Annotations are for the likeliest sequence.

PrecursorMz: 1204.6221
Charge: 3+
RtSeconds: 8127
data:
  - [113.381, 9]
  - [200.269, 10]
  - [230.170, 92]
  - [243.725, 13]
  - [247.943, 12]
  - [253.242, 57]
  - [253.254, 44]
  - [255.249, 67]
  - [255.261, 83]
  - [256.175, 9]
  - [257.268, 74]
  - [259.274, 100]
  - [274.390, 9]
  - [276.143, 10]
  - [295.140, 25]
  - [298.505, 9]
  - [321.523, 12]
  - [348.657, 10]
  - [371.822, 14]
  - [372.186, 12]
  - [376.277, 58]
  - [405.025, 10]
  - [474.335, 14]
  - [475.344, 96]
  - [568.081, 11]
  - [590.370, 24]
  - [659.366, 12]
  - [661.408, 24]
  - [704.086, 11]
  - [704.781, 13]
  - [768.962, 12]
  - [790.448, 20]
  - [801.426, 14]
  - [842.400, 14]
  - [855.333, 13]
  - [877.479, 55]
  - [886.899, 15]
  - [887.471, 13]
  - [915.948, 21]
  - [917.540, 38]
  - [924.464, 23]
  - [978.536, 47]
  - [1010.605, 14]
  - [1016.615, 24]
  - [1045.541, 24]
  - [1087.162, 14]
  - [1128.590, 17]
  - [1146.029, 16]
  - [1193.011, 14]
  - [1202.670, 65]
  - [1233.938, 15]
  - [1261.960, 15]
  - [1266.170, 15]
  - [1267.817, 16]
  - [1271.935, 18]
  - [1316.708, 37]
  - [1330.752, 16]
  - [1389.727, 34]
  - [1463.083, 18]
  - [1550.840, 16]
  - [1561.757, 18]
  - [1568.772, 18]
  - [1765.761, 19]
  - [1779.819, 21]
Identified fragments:
  475.344 y2
  230.170 tag ion
  1202.670 b8
  376.277 y1
  877.479 y6
  978.536 y7
  917.540 b5
  1316.708 b9
  1389.727 y11
  1016.615 b6
  661.408 y4
  590.370 y3
  790.448 y5
  801.426 b12^2
Proposed peptide: (+229.16)-SAGK(+229.16)DVADNLGDNC(+57.02)IFSPTNVTSEADVK(+229.16), probability 90%
Modified residues: a TMT 6/10/11-plex tag on the N-terminus, a TMT 6/10/11-plex tag on K4, carbamidomethylation on C14 and a TMT 6/10/11-plex tag on K28
Molecular formula: C145[13C]12H254N37[15N]3O54S
Calculated mass: 3610.8393 Da
Mass error: +1.4 ppm
Matched intensity: 37%
Measured neutral mass: 3610.844 Da
Order taken from the database: S1-D5, A7-D8, L10-D12, N13-S17, P18-V21

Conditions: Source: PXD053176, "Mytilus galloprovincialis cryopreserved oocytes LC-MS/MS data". The biological source of the sample is Mytilus galloprovincialis. Sample conditions: material: oocytes; multiplexed conditions: seawater control, DMSO 1.5 M, ethylene glycol 1.5 M, each cryoprotectant with flash freezing or monitored slow freezing; fraction: 4. Protease for the digest: trypsin. What were the spectra measured on? LTQ Orbitrap Elite.